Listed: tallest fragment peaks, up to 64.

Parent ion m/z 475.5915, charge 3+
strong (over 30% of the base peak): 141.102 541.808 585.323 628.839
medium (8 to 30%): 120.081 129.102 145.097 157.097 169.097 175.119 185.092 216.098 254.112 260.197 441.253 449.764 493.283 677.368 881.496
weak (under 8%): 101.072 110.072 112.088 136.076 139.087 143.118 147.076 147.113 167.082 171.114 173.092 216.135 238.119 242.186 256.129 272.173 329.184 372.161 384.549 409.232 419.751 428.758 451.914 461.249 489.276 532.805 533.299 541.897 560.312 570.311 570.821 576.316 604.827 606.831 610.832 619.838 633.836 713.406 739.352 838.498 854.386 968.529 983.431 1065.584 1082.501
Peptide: APSSPSPALRGQTR
Assignment confidence: 99%
Chemical formula: C59H101N21O20
Calculated monoisotopic mass: 1423.7532 Da
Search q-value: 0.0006
Assignments:
imm Q 101.072
imm R-NH3 112.088
a2+ 141.102
internal PS-CO 157.097
internal PS-H2O 167.082
b2+ 169.097
y1+ 175.119
internal PS 185.092
b3-H2O+ 238.119
b3+ 256.129
y8-NH3++ 441.253
y8++ 449.764
y13+++ 451.914
y4+ 461.249
y9++ 493.283
y10-H2O++ 532.805
y10-NH3++ 533.299
y10++ 541.808
y11-H2O++ 576.316
y11++ 585.323
y12-H2O++ 619.838
y12++ 628.839
y13++ 677.368
y6-NH3+ 713.406
y8-NH3+ 881.496
y9-NH3+ 968.529
y10-NH3+ 1065.584

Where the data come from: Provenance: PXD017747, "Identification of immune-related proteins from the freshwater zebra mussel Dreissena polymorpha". The specimen is from Dreissena polymorpha. The protease used was trypsin. Acquisition was done on Q Exactive HF.